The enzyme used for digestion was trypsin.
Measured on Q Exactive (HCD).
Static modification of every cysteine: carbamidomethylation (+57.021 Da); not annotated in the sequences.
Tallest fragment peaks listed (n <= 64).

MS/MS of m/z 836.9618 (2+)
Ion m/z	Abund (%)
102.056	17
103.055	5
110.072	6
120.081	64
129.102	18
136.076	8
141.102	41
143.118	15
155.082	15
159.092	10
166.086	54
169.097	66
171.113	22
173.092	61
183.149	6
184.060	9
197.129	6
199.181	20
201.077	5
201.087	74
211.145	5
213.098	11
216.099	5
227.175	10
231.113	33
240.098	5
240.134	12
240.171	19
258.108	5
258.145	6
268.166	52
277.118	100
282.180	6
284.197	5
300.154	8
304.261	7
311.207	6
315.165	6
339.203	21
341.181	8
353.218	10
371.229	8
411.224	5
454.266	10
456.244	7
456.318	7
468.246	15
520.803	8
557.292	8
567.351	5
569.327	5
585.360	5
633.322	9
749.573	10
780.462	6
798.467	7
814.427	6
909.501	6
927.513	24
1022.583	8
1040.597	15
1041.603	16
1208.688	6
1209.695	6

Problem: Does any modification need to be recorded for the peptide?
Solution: The answer is no.

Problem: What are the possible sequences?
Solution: ILGSLTGGVELPAVAEF
Conf.: 99%

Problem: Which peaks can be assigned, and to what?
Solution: y1 +F = 166.09, y6 = 633.32, b2 +IL = 227.18, b3 +G = 284.20, b4 +S = 371.23, b6 +LT = 585.36, b9 +GGV = 798.47, b10 +E = 927.51, b11 +L = 1040.60, b13 +PA = 1208.69, y2-H2O = 277.12, b4-H2O = 353.22, b6-H2O = 567.35, b9-H2O = 780.46, b10-H2O = 909.50, b11-H2O = 1022.58, a2 = 199.18, internal-TGG = 216.10, internal-LGS-H2O = 240.13, internal-LGS = 258.15, internal-PAV = 268.17, internal-LPA = 282.18, internal-VAE = 300.15, internal-TGGV = 315.17, internal-PAVA = 339.20, internal-ELPA = 411.22, internal-PAVAE = 468.25, imm. E = 102.06, imm. F = 120.08, b11 isotope = 1041.60, b13 isotope = 1209.70